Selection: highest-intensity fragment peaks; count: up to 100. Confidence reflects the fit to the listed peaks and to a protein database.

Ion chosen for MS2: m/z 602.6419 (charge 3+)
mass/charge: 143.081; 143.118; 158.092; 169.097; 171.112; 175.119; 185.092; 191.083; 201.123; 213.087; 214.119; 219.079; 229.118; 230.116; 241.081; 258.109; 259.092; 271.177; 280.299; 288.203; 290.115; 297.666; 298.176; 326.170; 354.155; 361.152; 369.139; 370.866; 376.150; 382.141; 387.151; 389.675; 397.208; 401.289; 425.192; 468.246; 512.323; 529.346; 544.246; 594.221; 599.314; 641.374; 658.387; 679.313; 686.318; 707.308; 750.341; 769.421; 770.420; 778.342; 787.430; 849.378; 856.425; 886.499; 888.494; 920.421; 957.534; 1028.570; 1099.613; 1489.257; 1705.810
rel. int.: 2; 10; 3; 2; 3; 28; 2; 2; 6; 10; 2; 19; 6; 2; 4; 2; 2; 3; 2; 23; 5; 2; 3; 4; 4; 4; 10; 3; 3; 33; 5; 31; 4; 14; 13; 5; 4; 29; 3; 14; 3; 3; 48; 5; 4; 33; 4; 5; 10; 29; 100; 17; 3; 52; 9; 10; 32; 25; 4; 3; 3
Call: unknown
Measured neutral mass: 1804.904 Da

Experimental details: Recorded for this sample: organism: Methanomassiliicoccus luminyensis; strain: DSM 25720; material: cells; extract: whole cell extract; time: 10 days growth. The protease here was trypsin. Fragment spectra were generated by HCD and measured on Q Exactive.